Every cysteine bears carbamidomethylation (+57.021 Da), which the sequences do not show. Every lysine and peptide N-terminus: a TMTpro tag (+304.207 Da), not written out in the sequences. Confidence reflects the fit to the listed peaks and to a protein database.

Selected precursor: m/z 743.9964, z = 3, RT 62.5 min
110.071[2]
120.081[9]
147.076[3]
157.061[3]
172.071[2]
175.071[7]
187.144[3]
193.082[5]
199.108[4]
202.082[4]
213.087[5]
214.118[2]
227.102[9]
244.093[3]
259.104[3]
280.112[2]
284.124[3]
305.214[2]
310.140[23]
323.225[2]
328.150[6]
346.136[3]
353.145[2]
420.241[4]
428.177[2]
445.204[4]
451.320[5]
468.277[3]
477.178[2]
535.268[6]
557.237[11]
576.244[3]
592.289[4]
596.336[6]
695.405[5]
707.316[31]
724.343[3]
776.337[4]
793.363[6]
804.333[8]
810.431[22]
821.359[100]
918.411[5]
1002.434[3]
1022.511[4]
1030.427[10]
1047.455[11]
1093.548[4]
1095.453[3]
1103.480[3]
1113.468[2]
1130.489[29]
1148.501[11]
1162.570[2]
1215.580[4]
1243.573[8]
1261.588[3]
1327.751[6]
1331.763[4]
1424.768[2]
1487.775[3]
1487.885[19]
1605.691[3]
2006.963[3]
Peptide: DDGDNPETIMSSGNVNSSS
Posterior probability: 99%
Modified residues: only the fixed ones; Calculated monoisotopic mass: 2228.9664 Da; Explained intensity: 65%; Bond coverage: 11 of 18; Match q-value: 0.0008; Neutral mass: 2228.967 Da; Order taken from the database: M10-N16
Peak labels:
ion	m/z
b5	821.359
b4	707.316
b8-H2O	1130.489
int PET-H2O	310.140
b7	1047.455
b8	1148.501
b7-NH3	1030.427
int PE	227.102
b5-NH3	804.333
b9-H2O	1243.573
y2-H2O	175.071
b2	535.268
a5	793.363
int PET	328.150
b6	918.411
y2	193.082
int NS	202.082
b1	420.241
b3	592.289
int PE-CO	199.108
int SGN	259.104
int SSGN	346.136
b13-H2O	1605.691
b9	1261.588
int NV	214.118
cleaved tag	305.214
y3	280.112
int GN	172.071

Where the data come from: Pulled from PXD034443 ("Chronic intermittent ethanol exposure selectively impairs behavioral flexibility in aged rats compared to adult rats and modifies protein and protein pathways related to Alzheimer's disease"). Sample organism: Rattus norvegicus. Experimental condition: material: hippocampus; time: aged (70 weeks old at start); tmt mix: ethanol gavage and water gavage rats; fraction: 24. Protease for the digest: trypsin. Data acquired on Q Exactive HF.